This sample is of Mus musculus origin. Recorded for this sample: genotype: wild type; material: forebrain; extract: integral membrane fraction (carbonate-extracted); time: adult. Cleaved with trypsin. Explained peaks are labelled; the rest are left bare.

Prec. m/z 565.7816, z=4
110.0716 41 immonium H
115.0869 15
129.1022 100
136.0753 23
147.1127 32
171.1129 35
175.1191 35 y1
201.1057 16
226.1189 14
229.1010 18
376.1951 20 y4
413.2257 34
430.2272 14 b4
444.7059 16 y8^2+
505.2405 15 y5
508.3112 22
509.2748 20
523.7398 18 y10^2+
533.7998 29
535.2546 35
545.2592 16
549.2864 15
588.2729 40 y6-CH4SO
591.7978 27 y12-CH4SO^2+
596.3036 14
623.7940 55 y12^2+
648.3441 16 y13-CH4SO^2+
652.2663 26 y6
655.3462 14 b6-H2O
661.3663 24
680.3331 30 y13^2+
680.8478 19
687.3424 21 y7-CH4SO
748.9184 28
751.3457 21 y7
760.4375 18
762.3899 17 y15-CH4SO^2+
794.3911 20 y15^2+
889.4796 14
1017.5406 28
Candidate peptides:
  KSVDKDPMLLSGTHVM(+15.99)EGSGR: very high, 99%
Elemental formula: C93H158N28O33S2
Precursor error: -0.6 ppm
Backbone bonds with an ion: 11 of 20
Organism: Mus musculus
Precursor neutral mass: 2259.097 Da
Stretches of unproven order: K1-D4, K5-D6, P7-M8, L10-S11, G12-T13, G18-G20
Probably mixed in: LGAEVYHTLK, 2+, precursor 565.81. Ions: 147.1127: y1, 171.1129: b2, 661.3663: y5, 760.4375: y6, 889.4796: y7, 1017.5406: y9